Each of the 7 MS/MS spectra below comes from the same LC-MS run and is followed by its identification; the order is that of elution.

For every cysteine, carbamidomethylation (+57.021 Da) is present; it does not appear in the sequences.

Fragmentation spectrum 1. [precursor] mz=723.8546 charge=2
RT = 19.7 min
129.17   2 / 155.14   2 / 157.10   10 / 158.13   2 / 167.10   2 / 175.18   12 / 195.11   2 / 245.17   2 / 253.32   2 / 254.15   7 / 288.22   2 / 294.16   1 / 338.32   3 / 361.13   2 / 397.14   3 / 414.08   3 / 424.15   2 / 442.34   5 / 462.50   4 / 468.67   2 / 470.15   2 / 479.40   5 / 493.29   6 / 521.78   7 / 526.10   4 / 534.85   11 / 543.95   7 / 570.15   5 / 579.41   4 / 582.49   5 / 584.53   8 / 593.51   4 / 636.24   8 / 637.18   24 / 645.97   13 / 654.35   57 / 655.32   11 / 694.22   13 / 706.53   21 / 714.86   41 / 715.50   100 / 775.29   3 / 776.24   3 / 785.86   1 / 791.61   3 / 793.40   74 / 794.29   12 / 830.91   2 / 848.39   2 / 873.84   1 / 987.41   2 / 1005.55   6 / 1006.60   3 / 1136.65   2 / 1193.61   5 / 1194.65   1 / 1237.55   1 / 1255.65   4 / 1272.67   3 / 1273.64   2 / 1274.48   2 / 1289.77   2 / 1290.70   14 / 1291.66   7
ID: RPGMPDHGHTVSR
Posterior probability: 0.99
Calculated monoisotopic mass: 1445.6946 Da
Order not fixed by the main ion series: G3-M4, P5-D6, H7-G8, T10-S12
Peaks accounted for: 129.17 a_1; 157.10 y_1-18; 175.18 y_1; 245.17 y_2-17; 254.15 b_2; 294.16 b_3-17; 442.34 b_4; 462.50 y_4; 493.29 b_9^2; 534.85 b_10-18^2; 582.49 y_5-17; 636.24 b_6-18; 645.97 y_12^2; 654.35 b_6; 655.32 b_6+i; 714.86 parent-18^2; 793.40 y_7; 794.29 y_7+i; 848.39 b_8; 1005.55 y_9; 1006.60 y_9+i; 1193.61 y_11; 1194.65 y_11+i; 1255.65 b_12-17; 1290.70 y_12; 1291.66 y_12+i

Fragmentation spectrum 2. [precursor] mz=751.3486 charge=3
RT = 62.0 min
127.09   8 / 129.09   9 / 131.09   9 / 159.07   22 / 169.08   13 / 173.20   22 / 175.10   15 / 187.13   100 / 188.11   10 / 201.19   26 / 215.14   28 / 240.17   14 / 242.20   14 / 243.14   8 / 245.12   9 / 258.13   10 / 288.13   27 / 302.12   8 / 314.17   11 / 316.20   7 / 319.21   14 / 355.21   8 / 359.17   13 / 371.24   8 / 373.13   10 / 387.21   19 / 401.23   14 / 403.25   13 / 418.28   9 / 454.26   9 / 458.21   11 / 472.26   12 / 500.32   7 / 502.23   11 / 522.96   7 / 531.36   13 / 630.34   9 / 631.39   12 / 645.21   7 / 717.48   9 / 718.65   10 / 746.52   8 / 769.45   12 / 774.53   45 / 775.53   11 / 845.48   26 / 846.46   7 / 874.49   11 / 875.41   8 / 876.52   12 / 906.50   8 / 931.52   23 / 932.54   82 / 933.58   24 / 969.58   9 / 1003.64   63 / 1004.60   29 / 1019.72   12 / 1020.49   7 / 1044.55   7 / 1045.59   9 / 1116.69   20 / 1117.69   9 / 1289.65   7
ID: DVTGEDVTFDELGGADEQAKR
Posterior probability: 0.99
Calculated monoisotopic mass: 2251.0240 Da
Order not fixed by the main ion series: D1-V2, E5-F9, D10-E11, G14-A15, E17-K20
Peaks accounted for: 175.10 y_1; 187.13 a_2; 215.14 b_2; 288.13 a_3; 316.20 b_3; 355.21 b_4-18; 373.13 b_4; 502.23 b_5 or y_4; 522.96 y_10^2; 531.36 b_10-18^2; 631.39 y_5; 645.21 y_12^2; 718.65 y_13^2 or b_14^2; 746.52 y_6; 874.49 y_8; 931.52 y_9; 1019.72 y_19^2; 1044.55 y_10

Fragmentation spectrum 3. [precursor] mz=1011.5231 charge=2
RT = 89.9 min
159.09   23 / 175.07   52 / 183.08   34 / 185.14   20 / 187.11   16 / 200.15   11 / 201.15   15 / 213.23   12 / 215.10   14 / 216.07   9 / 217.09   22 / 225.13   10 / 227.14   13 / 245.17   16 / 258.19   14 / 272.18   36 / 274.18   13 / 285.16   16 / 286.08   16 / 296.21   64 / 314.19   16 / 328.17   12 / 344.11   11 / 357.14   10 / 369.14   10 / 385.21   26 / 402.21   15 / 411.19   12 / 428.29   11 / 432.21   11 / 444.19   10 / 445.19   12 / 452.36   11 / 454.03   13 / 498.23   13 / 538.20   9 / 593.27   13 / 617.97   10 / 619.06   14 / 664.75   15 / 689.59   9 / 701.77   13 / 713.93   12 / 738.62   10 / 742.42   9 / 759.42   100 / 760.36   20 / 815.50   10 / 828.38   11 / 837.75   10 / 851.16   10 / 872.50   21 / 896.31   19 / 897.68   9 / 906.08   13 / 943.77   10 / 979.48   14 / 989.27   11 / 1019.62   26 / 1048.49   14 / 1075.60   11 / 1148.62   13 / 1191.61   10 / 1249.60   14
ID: VTIIDSGSTEFLPGSLTER
Posterior probability: 0.90
Calculated monoisotopic mass: 2021.0317 Da
Order not fixed by the main ion series: V1-T2, I4-S8, P13-E18
Peaks accounted for: 175.07 y_1; 183.08 b_2-18; 201.15 b_2; 286.08 y_2-18 or a_3; 296.21 b_3-18; 314.19 b_3; 742.42 y_7-17; 759.42 y_7; 760.36 y_7+i; 872.50 y_8; 1019.62 y_9; 1148.62 y_10; 1249.60 y_11

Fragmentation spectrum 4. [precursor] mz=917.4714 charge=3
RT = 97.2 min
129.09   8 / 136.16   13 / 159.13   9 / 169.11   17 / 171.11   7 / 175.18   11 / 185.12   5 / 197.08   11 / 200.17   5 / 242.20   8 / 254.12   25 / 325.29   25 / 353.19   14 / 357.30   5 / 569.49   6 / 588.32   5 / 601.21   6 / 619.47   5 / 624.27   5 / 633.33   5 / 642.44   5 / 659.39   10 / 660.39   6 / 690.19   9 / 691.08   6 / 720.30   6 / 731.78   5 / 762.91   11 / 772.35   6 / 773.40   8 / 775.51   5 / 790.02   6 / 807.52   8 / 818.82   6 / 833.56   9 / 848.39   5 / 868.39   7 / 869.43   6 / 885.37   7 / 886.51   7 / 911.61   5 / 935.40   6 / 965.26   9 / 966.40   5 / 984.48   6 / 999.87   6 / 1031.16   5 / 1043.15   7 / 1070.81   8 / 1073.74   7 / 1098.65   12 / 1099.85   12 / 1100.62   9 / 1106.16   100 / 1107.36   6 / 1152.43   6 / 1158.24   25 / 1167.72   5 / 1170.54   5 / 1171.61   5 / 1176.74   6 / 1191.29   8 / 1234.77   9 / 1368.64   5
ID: LGAYPAVLTPNSVVAQAYQSTEVSER
Posterior probability: 0.90
Calculated monoisotopic mass: 2749.3923 Da
Order not fixed by the main ion series: L1-G2, Y4-T9, P10-V13, A15-A17, E22-E25
Peaks accounted for: 136.16 imm(Y); 171.11 b_2; 175.18 y_1; 242.20 b_3; 619.47 y_5; 642.44 b_13^2; 720.30 y_6; 807.52 y_7; 886.51 b_9; 935.40 y_8; 1098.65 y_9; 1167.72 b_12-17; 1368.64 y_12

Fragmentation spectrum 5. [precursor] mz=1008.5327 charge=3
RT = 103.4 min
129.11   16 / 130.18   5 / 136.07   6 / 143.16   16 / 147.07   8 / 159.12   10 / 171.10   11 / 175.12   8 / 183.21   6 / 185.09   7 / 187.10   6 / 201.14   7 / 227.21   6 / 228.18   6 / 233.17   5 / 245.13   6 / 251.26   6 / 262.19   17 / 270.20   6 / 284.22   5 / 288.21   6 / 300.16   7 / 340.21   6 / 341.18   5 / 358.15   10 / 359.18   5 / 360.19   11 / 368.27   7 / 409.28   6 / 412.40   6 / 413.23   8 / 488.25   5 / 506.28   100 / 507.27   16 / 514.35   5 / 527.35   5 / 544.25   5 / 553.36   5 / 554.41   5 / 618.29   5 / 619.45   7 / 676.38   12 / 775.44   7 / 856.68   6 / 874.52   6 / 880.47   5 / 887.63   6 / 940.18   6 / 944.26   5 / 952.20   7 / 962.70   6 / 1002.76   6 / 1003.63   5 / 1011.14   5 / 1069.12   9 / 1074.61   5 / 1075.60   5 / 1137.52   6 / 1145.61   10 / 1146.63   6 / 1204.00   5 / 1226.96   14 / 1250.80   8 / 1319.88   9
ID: GLGSAWTTLHLLGEGEKQAAEVVGIPFDK
Posterior probability: 0.99
Calculated monoisotopic mass: 3022.5764 Da
Order not fixed by the main ion series: G1-L2, G3-A5, T7-L9, H10-L11, L12-Q18
Peaks accounted for: 129.11 y_1-18; 143.16 a_2; 147.07 y_1; 159.12 imm(W); 171.10 b_2; 245.13 y_2-17; 262.19 y_2; 358.15 a_5; 368.27 b_5-18; 409.28 y_3; 488.25 y_4-18; 506.28 y_4; 507.27 y_4+i; 544.25 a_6; 619.45 y_5; 676.38 y_6; 775.44 y_7; 874.52 y_8; 940.18 b_18^2; 944.26 y_18^2; 1011.14 b_20^2; 1069.12 y_20^2; 1074.61 y_10; 1075.60 b_21^2; 1137.52 b_11; 1145.61 y_11; 1146.63 y_11+i; 1226.96 y_23^2; 1250.80 b_25-18^2 or b_12; 1319.88 y_24^2

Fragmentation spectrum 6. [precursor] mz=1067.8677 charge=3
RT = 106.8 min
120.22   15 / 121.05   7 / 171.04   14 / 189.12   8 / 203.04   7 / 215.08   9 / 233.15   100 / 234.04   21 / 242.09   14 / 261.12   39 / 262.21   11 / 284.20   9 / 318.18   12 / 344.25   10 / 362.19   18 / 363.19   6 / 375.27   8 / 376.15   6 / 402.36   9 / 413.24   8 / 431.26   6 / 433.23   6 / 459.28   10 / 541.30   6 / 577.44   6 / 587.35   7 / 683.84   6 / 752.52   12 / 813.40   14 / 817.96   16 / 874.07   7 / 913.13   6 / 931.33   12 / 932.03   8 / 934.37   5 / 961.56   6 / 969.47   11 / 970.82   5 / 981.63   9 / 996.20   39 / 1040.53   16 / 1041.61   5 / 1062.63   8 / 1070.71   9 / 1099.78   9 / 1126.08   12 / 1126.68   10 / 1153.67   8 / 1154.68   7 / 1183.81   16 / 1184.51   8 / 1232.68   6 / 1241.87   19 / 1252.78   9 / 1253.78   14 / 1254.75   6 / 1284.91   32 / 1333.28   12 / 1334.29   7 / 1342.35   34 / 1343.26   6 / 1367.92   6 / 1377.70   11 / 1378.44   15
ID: FITSADSDDLFENIMHLVLARPEGAGPGTK
Posterior probability: 0.90
Calculated monoisotopic mass: 3200.5812 Da
Order not fixed by the main ion series: F1-I2, S4-D6, S7-D9, L10-E12, I14-L17, P22-E23, G24-A25, P27-K30
Peaks accounted for: 233.15 a_2; 261.12 b_2; 318.18 b_6^2; 344.25 b_3-18; 362.19 b_3; 363.19 b_3+i; 402.36 y_4; 431.26 b_4-18; 459.28 y_5; 587.35 y_7; 813.40 y_9; 874.07 y_17^2; 931.33 y_18^2; 934.37 b_9-18; 969.47 y_10; 1040.53 y_11; 1041.61 y_11+i; 1126.08 y_21^2; 1153.67 y_12; 1154.68 y_12+i; 1184.51 a_11; 1252.78 y_13

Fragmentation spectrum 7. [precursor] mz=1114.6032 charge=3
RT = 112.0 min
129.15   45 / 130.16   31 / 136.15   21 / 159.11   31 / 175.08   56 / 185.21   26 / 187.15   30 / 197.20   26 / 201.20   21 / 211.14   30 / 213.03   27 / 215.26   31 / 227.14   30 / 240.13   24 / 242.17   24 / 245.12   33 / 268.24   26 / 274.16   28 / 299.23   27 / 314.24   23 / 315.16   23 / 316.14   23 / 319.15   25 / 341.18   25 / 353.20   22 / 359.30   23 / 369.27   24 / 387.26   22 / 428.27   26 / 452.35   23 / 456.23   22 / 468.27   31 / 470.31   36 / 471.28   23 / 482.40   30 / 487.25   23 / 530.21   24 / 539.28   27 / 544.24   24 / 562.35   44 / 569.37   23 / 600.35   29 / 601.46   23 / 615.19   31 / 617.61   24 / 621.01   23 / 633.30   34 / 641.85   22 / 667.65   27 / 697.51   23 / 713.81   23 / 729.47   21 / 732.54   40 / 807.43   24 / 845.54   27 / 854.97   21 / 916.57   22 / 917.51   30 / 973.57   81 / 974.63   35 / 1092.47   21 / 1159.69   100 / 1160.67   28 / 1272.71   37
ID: DLKLNLGSIANTTELTEQQLWGALVATAAATK
Posterior probability: 0.90
Calculated monoisotopic mass: 3340.7878 Da
Order not fixed by the main ion series: D1-L4, N5-L6, G7-T12, T13-Q19, T27-A29, A30-K32
Peaks accounted for: 129.15 y_1-18; 159.11 imm(W); 201.20 a_2; 211.14 b_2-18; 319.15 y_3; 452.35 b_4-18; 470.31 b_4; 562.35 y_6; 621.01 b_12^2; 633.30 y_7; 697.51 b_6; 732.54 y_8; 845.54 y_9; 916.57 y_10; 973.57 y_11; 974.63 y_11+i; 1159.69 y_12; 1160.67 y_12+i; 1272.71 y_13

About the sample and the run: Sample: Mycolicibacterium smegmatis. Conditions of this sample: material: whole cells; medium: Middlebrook 7H9; time: mid-exponential phase (OD600 0.8); genotype: wild type. Digestion: trypsin. Spectrometer: Orbitrap Fusion. The fragment scans are low resolution (about ±0.5 m/z).